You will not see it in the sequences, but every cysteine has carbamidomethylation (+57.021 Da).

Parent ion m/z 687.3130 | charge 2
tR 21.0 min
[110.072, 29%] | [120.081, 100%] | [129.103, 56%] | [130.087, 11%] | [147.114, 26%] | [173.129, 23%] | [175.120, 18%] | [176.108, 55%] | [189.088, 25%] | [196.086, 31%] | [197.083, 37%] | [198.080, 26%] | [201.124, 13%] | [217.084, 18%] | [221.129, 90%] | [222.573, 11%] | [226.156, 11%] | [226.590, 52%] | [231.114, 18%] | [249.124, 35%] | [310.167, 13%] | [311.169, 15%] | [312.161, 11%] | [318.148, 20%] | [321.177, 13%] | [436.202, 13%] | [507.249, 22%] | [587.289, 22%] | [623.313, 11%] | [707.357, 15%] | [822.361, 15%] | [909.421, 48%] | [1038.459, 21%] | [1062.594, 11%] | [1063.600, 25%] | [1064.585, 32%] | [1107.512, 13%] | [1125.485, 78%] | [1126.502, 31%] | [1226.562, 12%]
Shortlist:
  FTSESDSIADSSK, very strong, 99%
Modified residues: none; Elemental formula: C56H88N14O26; Calculated monoisotopic mass: 1372.5994 Da; Mass error: +8.8 ppm; Cleavages seen: 9 of 12; Observed mass: 1372.611 Da; Order not fixed by the main ion series: S5-D6, S7-I8
Peak identities:
ion	m/z
y1	147.114
y3	321.177
y4	436.202
y5	507.249
y7	707.357
y9	909.421
y10	1038.459
y11	1125.485
y12	1226.562
b2	249.124
y1-H2O	129.103
y1-NH3	130.087
b2-H2O	231.114
b3-H2O	318.148
a2	221.129
int(SI-CO)	173.129
int(TS)	189.088
int(SI)	201.124
int(SE)	217.084
imm(F)	120.081

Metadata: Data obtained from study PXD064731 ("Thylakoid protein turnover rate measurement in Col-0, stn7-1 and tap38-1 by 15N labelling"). The sample comes from Arabidopsis thaliana. Sample conditions: strain: Col-0; genotype: wild type; treatment: 15N metabolic labelling. The proteins had been digested by trypsin. Instrument: Orbitrap Exploris 240, HCD.